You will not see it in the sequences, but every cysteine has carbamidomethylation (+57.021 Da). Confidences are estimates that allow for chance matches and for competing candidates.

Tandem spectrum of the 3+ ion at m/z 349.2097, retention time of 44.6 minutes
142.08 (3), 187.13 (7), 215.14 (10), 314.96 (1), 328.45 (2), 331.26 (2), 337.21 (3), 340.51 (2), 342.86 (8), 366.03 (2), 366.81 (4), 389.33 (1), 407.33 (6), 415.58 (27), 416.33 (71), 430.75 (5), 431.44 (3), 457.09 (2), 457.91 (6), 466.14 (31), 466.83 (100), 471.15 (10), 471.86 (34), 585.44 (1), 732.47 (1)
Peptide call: ITVFTYK(+8)R(+10) [99%]
Modified residues: a heavy SILAC label on K7 and a heavy SILAC label on R8
Precursor mass error: -1.3 ppm
Explained intensity: 61%
Cleavages seen: 5 of 7
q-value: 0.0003
From protein: Large ribosomal subunit protein bL21 (rplU, A6QHI9)
Residues: 71-78
Neutral mass: 1044.607 Da
Order not shown by the fragments: T5-K7
What each peak is:
187.13	a(2)
215.14	b(2)
366.81	y(5)^2
407.33	y(6)-H2O^2
416.33	y(6)^2
431.44	b(7)^2
457.91	y(7)-H2O^2
466.83	y(7)^2
585.44	y(4)
732.47	y(5)

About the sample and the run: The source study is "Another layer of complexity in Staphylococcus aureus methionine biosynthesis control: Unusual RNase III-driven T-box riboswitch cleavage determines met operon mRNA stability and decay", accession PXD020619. The sample was prepared from Staphylococcus aureus subsp. aureus str. Newman. The peptides come from proteins digested with trypsin. These are CID spectra. Low-resolution MS/MS; allow 0.5 m/z on fragment masses.